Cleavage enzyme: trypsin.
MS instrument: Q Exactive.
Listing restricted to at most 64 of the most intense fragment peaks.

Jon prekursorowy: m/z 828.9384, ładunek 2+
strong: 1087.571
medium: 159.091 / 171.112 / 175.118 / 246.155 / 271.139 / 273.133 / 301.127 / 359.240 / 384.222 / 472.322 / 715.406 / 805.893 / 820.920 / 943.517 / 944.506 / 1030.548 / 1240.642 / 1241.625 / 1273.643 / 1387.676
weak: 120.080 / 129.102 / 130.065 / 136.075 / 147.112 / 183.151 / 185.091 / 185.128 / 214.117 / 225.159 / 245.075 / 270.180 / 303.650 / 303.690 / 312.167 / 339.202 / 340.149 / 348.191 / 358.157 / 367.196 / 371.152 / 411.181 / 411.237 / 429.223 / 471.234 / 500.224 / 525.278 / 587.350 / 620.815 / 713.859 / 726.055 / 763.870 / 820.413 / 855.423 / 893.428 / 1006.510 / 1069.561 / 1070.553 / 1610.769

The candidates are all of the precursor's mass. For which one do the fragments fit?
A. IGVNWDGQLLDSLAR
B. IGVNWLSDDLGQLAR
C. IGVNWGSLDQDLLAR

Answer: C (IGVNWGSLDQDLLAR). Count of matched b and y ions: 9 for A, 9 for B and 13 for C.

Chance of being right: 99%
Assigned peaks:
175.118  y1
246.155  y2
359.240  y3
472.322  y4
587.350  y5
715.406  y6
943.517  y8
1030.548  y9
1087.571  y10
1273.643  y11
171.112  b2
270.180  b3
384.222  b4
1069.561  y10-H2O
367.196  b4-NH3
185.128  int. LA
214.117  int. VN
271.139  int. GVN
273.133  int. NW-CO
301.127  int. NW
159.091  imm W